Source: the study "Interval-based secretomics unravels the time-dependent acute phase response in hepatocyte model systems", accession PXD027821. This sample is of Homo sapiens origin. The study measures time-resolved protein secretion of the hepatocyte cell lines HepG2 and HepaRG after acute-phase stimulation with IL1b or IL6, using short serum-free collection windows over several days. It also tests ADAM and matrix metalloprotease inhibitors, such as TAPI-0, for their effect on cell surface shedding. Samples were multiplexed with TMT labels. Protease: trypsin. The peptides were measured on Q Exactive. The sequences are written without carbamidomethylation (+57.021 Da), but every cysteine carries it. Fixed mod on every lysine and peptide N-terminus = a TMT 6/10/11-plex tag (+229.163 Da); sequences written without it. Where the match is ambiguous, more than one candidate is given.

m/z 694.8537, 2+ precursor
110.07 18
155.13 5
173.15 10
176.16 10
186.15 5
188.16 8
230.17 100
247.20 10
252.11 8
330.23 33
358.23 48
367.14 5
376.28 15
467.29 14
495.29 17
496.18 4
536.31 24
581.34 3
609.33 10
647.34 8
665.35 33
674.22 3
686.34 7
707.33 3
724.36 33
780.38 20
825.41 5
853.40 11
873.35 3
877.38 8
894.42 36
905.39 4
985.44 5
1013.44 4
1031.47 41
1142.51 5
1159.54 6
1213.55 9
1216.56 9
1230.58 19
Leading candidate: QHNDECK (confidence 99%)
Modifications: only the fixed ones
Chemical formula: C51[13C]8H95N15[15N]2O19S
Calculated mass: 1387.6920 Da
Precursor error: +0.6 ppm
Backbone bonds with an ion: 6 of 6
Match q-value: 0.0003
Protein: Flap endonuclease 1 (FEN1, P39748)
Taxon: Homo sapiens
Observed mass: 1387.693 Da
Order not shown by the fragments: none
Fragment annotation: imm H at 110.07 | intact tag at 230.17 | internal-HN at 252.11 | a1 at 330.23 | b1 at 358.23 | internal-HND at 367.14 | y1 at 376.28 | a2 at 467.29 | b2 at 495.29 | internal-HNDE at 496.18 | y2 at 536.31 | a3 at 581.34 | b3 at 609.33 | y3-H2O at 647.34 | y3 at 665.35 | p-NH3++ at 686.34 | b4-NH3 at 707.33 | b4 at 724.36 | y4 at 780.38 | a5 at 825.41 | b5 at 853.40 | y5-NH3 at 877.38 | y5 at 894.42 | a6 at 985.44 | b6 at 1013.44 | y6 at 1031.47